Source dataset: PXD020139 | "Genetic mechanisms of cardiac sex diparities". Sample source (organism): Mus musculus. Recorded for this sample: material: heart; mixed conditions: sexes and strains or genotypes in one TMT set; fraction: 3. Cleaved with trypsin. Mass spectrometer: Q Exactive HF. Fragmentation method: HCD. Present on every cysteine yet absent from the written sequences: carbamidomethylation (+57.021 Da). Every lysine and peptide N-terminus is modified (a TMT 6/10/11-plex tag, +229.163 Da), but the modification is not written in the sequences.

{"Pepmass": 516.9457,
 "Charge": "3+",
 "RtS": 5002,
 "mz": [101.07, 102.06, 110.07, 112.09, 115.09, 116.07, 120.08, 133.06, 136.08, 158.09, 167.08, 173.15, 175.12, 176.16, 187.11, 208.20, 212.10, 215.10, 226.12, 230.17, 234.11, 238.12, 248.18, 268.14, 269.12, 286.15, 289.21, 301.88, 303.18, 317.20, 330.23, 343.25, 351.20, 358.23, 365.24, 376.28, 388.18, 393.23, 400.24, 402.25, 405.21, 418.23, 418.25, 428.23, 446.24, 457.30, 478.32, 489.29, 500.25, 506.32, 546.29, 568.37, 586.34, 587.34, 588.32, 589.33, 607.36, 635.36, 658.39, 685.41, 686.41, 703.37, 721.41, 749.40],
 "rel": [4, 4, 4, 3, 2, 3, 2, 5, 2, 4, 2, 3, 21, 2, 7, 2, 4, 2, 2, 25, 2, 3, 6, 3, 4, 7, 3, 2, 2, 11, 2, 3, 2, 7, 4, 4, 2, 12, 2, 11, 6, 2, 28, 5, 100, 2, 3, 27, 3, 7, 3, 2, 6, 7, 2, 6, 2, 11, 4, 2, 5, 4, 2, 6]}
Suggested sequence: YLENPNALTER (almost certain)
Chemical formula: C65[13C]4H110N17[15N]O22 | Calculated mass: 1547.8147 Da | Error: +0.4 ppm | Explained intensity: 30% | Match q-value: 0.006 | Source protein: KN motif and ankyrin repeat domain-containing protein 2 (Kank2, Q8BX02) | Location: 596-606 | Neutral mass: 1547.815 Da | Order not shown by the fragments: A7-L8, T9-E10
Annotation:
y1: 175.12
y3: 405.21
y5: 589.33
y6: 703.37
b1: 393.23
b2: 506.32
b3: 635.36
b4: 749.40
y1-NH3: 158.09
y2-H2O: 286.15
y3-NH3: 388.18
a1: 365.24
a2: 478.32
a3: 607.36
a4: 721.41
immonium E: 102.06
immonium R-NH3: 112.09
immonium Y: 136.08
tag ion: 230.17